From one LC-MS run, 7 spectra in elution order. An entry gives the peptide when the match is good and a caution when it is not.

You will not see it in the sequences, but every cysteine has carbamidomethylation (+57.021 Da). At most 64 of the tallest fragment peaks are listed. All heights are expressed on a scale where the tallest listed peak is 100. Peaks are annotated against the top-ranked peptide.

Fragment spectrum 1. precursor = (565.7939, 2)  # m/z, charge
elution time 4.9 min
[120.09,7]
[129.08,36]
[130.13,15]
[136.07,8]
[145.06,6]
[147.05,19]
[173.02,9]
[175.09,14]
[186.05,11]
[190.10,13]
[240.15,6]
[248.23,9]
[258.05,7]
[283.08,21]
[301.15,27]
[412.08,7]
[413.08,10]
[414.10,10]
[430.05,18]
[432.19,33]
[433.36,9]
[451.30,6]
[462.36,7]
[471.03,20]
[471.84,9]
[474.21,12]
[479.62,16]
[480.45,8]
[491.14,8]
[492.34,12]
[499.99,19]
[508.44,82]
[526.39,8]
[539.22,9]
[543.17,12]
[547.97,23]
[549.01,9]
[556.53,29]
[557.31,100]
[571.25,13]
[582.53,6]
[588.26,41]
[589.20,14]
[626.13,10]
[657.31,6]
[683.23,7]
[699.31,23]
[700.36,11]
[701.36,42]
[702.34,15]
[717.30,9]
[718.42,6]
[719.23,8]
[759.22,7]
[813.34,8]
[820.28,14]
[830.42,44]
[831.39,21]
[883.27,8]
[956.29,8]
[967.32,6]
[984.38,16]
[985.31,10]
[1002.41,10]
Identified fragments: 129.08 y1-H2O | 145.06 a2 | 147.05 y1 | 173.02 b2 | 248.23 y2 | 283.08 b3-H2O | 301.15 b3 | 412.08 b4-H2O | 413.08 b4-NH3 | 430.05 b4 | 432.19 y4 | 433.36 y4 M+1 | 479.62 y8++ | 508.44 y9++ | 543.17 b5 | 571.25 y5-NH3 | 588.26 y5 | 589.20 y5 M+1 | 683.23 y6-H2O | 699.31 b6 | 700.36 b6 M+1 | 701.36 y6 | 702.34 y6 M+1 | 813.34 y7-NH3 | 830.42 y7 | 831.39 y7 M+1 | 883.27 b8 | 967.32 b9-NH3 | 984.38 b9 | 985.31 b9 M+1
First choice: N(deam)GQEIRPSTK
Chance of being right: 0.99
Precursor error: +0.4 ppm
Matched intensity: 57%
Precursor neutral mass: 1129.573 Da
Stretches of unproven order: P7-S8

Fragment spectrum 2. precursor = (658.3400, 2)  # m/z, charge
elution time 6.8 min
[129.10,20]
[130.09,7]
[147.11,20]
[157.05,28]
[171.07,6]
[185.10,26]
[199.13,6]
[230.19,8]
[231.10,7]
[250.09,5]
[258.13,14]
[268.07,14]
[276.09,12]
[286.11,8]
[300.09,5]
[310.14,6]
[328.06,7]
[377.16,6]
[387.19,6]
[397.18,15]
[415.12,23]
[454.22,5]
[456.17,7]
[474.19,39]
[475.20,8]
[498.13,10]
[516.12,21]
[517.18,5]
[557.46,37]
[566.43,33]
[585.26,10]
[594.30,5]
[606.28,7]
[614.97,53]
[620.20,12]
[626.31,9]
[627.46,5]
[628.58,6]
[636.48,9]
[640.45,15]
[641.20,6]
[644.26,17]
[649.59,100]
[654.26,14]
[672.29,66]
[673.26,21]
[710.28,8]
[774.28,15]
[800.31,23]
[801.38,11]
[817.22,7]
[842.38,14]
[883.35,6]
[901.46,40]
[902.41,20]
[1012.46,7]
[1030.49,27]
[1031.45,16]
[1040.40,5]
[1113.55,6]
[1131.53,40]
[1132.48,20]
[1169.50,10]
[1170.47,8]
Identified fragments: 129.10 y1-H2O | 147.11 y1 | 157.05 a2 | 185.10 b2 | 258.13 a3 or y2-H2O | 268.07 b3-H2O | 276.09 y2 | 286.11 b3 | 377.16 y3 | 387.19 a4 | 397.18 b4-H2O | 415.12 b4 | 456.17 y4-H2O | 474.19 y4 | 475.20 y4 M+1 | 498.13 b5-H2O | 516.12 b5 | 517.18 b5 M+1 | 557.46 y10-H2O++ | 566.43 y10++ | 585.26 b11++ | 614.97 y11++ | 626.31 b6-H2O | 644.26 b6 | 649.59 p-H2O++ | 654.26 y6-H2O | 672.29 y6 | 673.26 y6 M+1 | 800.31 y7 | 801.38 y7 M+1 | 842.38 b8 | 883.35 y8-H2O | 901.46 y8 | 902.41 y8 M+1 | 1030.49 y9 | 1031.45 y9 M+1 | 1040.40 b10 | 1113.55 y10-H2O | 1131.53 y10 | 1132.48 y10 M+1 | 1169.50 b11 | 1170.47 b11 M+1
First choice: SPTETKPTPTEK
Chance of being right: 0.99
Precursor error: -1.0 ppm
Matched intensity: 84%
Precursor neutral mass: 1314.665 Da
Cleavage: one end was not made by the enzyme
Stretches of unproven order: P7-T8

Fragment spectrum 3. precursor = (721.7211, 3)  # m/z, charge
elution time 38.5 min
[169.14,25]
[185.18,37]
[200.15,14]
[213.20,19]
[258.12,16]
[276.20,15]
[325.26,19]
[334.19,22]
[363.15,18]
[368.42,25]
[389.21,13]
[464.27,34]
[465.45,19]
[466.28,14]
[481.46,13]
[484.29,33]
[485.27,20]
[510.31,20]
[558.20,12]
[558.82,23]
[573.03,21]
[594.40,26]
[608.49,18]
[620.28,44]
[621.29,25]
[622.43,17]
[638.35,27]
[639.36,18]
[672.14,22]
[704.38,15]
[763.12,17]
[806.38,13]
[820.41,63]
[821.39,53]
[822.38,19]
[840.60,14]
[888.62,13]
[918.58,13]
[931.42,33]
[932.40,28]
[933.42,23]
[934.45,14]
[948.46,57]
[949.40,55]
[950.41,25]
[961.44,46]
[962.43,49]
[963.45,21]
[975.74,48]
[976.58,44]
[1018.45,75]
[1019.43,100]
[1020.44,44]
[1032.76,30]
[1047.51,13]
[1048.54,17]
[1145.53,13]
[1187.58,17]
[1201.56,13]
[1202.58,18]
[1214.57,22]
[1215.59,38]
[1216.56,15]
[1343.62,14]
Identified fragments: 185.18 a2 | 213.20 b2 | 258.12 y2-H2O | 276.20 y2 | 363.15 y3 | 368.42 b7++ | 464.27 y4 | 481.46 b9++ | 484.29 b4 | 558.20 b11++ | 573.03 y11++ | 620.28 y6 | 638.35 b6 | 672.14 b13++ | 763.12 y15++ or b15-H2O++ | 820.41 y8 | 931.42 y9-NH3 | 948.46 y9 | 961.44 b9 | 975.74 y19++ | 1018.45 b10 | 1047.51 y10 | 1201.56 y12 | 1214.57 b12
First choice: VLDRPGPPEGPVQVTGVTSEK as its M+1 isotope
Chance of being right: 0.80
Other possibilities: VLDRPGPPEGPVQ(deam)VTGVTSEK 0.05
Precursor neutral mass: 2162.141 Da (M+1 peak)

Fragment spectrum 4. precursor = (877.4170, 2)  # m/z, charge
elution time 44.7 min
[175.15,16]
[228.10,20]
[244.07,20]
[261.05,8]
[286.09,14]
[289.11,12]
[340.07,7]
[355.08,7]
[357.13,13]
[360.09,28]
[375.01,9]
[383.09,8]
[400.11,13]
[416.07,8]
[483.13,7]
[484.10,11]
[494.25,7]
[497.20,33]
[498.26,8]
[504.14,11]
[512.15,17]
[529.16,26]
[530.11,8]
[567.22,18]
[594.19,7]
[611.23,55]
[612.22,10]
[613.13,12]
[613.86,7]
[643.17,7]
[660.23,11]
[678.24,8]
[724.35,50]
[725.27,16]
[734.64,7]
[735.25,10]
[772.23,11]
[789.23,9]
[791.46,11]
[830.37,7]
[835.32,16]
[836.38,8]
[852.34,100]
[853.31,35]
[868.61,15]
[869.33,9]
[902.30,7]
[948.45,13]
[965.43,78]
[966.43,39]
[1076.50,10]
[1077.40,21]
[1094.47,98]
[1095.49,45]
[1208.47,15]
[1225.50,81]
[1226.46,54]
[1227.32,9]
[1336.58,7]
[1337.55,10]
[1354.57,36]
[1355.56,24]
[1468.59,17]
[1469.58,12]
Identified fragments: 175.15 y1 | 286.09 b3 | 289.11 y2 | 360.09 y3 | 383.09 b4-NH3 | 400.11 b4 | 483.13 y8++ | 497.20 y4 | 498.26 y4 M+1 | 512.15 b5-NH3 | 529.16 b5 | 530.11 b5 M+1 | 594.19 y5-NH3 | 611.23 y5 | 612.22 y5 M+1 | 613.13 y10++ | 643.17 b6-NH3 | 660.23 b6 | 678.24 y11++ | 724.35 y6 | 725.27 y6 M+1 | 735.25 y12++ | 772.23 b7-NH3 | 789.23 b7 | 791.46 y13++ | 835.32 y7-NH3 | 836.38 y7-NH3 M+1 | 852.34 y7 | 853.31 y7 M+1 | 868.61 p-H2O++ | 869.33 p-NH3++ | 902.30 b8 | 948.45 y8-NH3 | 965.43 y8 | 966.43 y8 M+1 | 1076.50 y9-H2O | 1077.40 y9-NH3 | 1094.47 y9 | 1095.49 y9 M+1 | 1208.47 y10-NH3 | 1225.50 y10 | 1226.46 y10 M+1 | 1336.58 y11-H2O | 1337.55 y11-NH3 | 1354.57 y11 | 1355.56 y11 M+1 | 1468.59 y12 | 1469.58 y12 M+1
First choice: GDLNEMEIQLNHANR
Chance of being right: 0.99
Precursor error: -1.1 ppm
Matched intensity: 87%
Precursor neutral mass: 1752.819 Da
Cleavage: one end was not made by the enzyme
Stretches of unproven order: G1-D2

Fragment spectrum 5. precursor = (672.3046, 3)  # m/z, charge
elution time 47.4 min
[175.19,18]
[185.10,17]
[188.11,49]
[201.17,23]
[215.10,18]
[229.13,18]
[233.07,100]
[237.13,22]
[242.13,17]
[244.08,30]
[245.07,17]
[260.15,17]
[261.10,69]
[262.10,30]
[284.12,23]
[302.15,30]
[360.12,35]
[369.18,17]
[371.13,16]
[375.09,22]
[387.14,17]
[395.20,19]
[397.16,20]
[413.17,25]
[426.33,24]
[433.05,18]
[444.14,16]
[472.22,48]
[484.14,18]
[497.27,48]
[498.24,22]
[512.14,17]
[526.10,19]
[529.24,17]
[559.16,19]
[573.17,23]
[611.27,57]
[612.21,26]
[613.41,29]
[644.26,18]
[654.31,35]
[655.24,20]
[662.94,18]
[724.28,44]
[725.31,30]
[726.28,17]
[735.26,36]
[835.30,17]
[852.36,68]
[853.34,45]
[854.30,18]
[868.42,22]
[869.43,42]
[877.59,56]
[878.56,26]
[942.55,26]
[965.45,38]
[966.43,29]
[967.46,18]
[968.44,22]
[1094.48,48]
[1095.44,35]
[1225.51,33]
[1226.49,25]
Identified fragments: 175.19 y1 | 233.07 a2 | 261.10 b2 | 360.12 y3 | 433.05 b4 | 497.27 y4 | 526.10 b9++ | 573.17 b10-H2O++ | 611.27 y5 | 612.21 y5 M+1 | 613.41 y10++ | 724.28 y6 | 735.26 y12++ | 835.30 y7-NH3 | 852.36 y7 | 853.34 y7 M+1 | 877.59 y15++ | 942.55 y16++ | 965.45 y8 | 966.43 y8 M+1 | 1094.48 y9 | 1095.44 y9 M+1 | 1225.51 y10 | 1226.49 y10 M+1
First choice: MEGDLN(deam)EMEIQLNHANR
Chance of being right: 0.65
Other possibilities: MEGDLNEMEIQ(deam)LNHANR 0.15; MEGDLNEMEIQLNHANR as its M+1 isotope 0.10
Precursor neutral mass: 2013.892 Da

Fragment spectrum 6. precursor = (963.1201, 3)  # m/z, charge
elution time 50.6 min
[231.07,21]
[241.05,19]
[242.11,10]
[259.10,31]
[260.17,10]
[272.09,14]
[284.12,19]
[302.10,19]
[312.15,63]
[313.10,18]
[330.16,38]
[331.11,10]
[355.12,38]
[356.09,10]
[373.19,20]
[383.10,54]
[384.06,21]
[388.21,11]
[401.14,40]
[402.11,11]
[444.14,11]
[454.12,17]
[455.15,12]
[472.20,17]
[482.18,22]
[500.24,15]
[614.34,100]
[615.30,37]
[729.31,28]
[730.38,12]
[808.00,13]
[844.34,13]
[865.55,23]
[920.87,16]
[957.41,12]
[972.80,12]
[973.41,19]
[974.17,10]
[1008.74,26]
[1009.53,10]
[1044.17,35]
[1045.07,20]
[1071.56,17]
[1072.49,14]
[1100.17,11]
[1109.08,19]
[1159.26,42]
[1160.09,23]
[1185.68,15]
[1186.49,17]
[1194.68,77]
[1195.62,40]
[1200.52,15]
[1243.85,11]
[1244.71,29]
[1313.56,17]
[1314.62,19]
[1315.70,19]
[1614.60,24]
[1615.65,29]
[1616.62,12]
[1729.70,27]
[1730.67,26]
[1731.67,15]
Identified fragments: 231.07 a2 | 241.05 b2-H2O | 259.10 b2 | 302.10 a3 | 312.15 b3-H2O | 330.16 b3 | 373.19 a4 | 383.10 b4-H2O | 388.21 y3 | 401.14 b4 | 402.11 b4 M+1 | 472.20 a5 or b10++ | 482.18 b5-H2O | 500.24 b5 or y4-NH3 | 614.34 y5 | 615.30 y5 M+1 | 729.31 y6 | 808.00 y14++ | 844.34 y7 or b17++ | 865.55 y15++ | 973.41 y17++ | 1008.74 y18++ | 1044.17 y19++ | 1071.56 y9 | 1072.49 y9 M+1 | 1159.26 y21++ | 1185.68 y22-H2O++ or b23++ | 1194.68 y22++ | 1200.52 y10 | 1243.85 y23++ | 1313.56 y11 | 1314.62 b25++ | 1614.60 y14 | 1615.65 y14 M+1 | 1729.70 y15 | 1730.67 y15 M+1
First choice: EEAAVATEAASQN(deam)GEDLENLDDPEKLK
Chance of being right: 0.95
Precursor error: +4.5 ppm
Matched intensity: 68%
Precursor neutral mass: 2886.338 Da
Stretches of unproven order: T7-E8, S11-Q12, G14-D16, N19-D21, P23-E24, L26-K27

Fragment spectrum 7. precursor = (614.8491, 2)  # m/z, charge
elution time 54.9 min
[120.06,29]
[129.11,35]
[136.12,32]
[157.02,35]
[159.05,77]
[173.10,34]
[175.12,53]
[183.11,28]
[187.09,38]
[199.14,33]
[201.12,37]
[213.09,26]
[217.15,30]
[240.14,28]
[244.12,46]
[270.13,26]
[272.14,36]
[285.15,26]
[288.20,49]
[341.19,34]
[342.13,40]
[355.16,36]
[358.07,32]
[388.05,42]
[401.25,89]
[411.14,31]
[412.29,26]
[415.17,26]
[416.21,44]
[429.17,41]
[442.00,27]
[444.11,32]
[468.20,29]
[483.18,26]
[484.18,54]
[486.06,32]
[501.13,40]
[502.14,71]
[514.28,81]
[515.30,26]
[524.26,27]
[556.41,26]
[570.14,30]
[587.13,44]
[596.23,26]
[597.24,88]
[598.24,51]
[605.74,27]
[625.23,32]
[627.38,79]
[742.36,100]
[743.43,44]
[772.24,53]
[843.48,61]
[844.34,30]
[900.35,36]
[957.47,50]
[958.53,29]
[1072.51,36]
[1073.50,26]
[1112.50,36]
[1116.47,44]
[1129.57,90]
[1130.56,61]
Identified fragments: 129.11 a2 | 157.02 b2 | 175.12 y1 | 244.12 a3 | 270.13 y2-H2O | 272.14 b3 | 288.20 y2 | 401.25 y3 | 514.28 y4 | 515.30 y4 M+1 | 556.41 y10-H2O++ | 605.74 p-H2O++ | 627.38 y5 | 742.36 y6 | 743.43 y6 M+1 | 843.48 y7 | 844.34 y7 M+1 | 957.47 y8 | 958.53 y8 M+1 | 1072.51 y9 | 1073.50 y9 M+1 | 1129.57 y10 | 1130.56 y10 M+1
First choice: VGDNTDLIILR
Chance of being right: 0.99
Precursor error: +1.1 ppm
Matched intensity: 42%
Precursor neutral mass: 1227.684 Da
Cleavage: one end was not made by the enzyme
Stretches of unproven order: none

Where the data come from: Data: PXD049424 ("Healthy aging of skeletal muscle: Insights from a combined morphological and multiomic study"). organism=Homo sapiens. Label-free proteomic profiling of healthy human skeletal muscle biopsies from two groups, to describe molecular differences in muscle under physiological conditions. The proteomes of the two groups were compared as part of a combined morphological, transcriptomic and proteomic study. The sample: material: skeletal muscle biopsy; clinical group: healthy (no neuromuscular disorder); extract: whole tissue protein lysate, tryptic digest. Protease for the digest: trypsin. The instrument in this experiment was Orbitrap Fusion Lumos; ions were fragmented by HCD. Fragment masses are of low resolution, good to about 0.5 m/z.